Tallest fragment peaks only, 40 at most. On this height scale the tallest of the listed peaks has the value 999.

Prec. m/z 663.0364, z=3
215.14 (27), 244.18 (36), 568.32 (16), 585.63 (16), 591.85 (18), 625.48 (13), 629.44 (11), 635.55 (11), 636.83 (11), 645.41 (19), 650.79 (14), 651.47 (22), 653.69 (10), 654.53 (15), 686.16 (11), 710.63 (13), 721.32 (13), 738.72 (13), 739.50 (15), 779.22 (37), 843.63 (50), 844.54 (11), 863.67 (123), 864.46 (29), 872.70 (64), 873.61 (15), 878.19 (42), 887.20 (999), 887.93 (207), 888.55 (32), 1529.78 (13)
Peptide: TLSEDATSLLSGLLVKDPK
Confidence in the match: very likely, 90%
PTMs: none
Molecular formula: C87H151N21O31
Share of listed intensity explained: 72%
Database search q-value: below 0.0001
Precursor neutral mass: 1986.087 Da
Stretches of unproven order: T1-L2, D5-D17, P18-K19
Assignments:
887.20 y17^2+
863.67 b17-H2O^2+
872.70 b17^2+
843.63 y16^2+
878.19 y17-H2O^2+
779.22 y15^2+
244.18 y2
215.14 b2

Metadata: The sample analysed here came from Magallana gigas. Recorded for this sample: material: gill mitochondria; extract: phosphoprotein-enriched mitochondrial proteins. The digesting enzyme was trypsin. The fragment scans are low resolution (about ±0.5 m/z).